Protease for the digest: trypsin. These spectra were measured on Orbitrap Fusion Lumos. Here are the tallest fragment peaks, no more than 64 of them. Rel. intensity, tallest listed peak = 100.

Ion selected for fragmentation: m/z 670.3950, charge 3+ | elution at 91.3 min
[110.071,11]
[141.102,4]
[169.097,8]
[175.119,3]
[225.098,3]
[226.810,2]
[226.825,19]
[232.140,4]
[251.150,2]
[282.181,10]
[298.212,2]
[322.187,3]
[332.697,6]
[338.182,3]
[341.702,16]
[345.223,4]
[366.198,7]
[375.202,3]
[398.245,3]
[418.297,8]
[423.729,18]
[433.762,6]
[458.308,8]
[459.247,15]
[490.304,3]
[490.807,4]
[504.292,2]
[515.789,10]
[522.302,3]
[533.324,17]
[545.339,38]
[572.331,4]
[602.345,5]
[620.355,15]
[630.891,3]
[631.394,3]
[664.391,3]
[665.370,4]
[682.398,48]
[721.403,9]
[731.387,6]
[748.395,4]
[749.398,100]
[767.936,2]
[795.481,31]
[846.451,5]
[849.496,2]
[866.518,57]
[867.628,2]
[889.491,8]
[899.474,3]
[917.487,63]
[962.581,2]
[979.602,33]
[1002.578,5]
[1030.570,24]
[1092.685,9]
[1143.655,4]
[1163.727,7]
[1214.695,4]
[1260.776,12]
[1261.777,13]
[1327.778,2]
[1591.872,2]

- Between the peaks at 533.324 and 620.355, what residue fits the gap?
  The gap equals 87.031 and corresponds to serine (S), which has a residue mass of 87.032.

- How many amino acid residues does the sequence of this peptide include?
  16 residues in total.

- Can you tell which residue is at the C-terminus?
  Arginine, symbol R.

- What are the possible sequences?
  (tmtpro)-LDSEPALIALHSLLGR (confidence 99%)

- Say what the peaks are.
  - 110.071: imm. H
- 141.102: int(PA-CO)
- 169.097: int(PA)
- 175.119: y1
- 225.098: int(HS)
- 232.140: y2
- 251.150: int(LH)
- 282.181: int(PAL)
- 298.212: int(ALI)
- 322.187: int(ALH)
- 332.697: y6-H2O++
- 338.182: int(LHS)
- 341.702: y6++
- 345.223: y3
- 398.245: y7++
- 418.297: b1
- 433.762: y8++
- 458.308: y4
- 490.304: y9++
- 533.324: b2
- 545.339: y5
- 602.345: b3-H2O
- 620.355: b3
- 630.891: y12++
- 631.394: y12++ isotope
- 664.391: p-H2O+++
- 665.370: y6-NH3
- 682.398: y6
- 721.403: a4
- 731.387: b4-H2O
- 749.398: b4
- 795.481: y7
- 846.451: b5
- 849.496: y8-NH3
- 866.518: y8
- 889.491: a6
- 899.474: b6-H2O
- 917.487: b6
- 962.581: y9-NH3
- 979.602: y9
- 1002.578: a7
- 1030.570: b7
- 1092.685: y10
- 1143.655: b8
- 1163.727: y11
- 1214.695: b9
- 1260.776: y12
- 1261.777: y12 isotope
- 1327.778: b10
- 1591.872: y15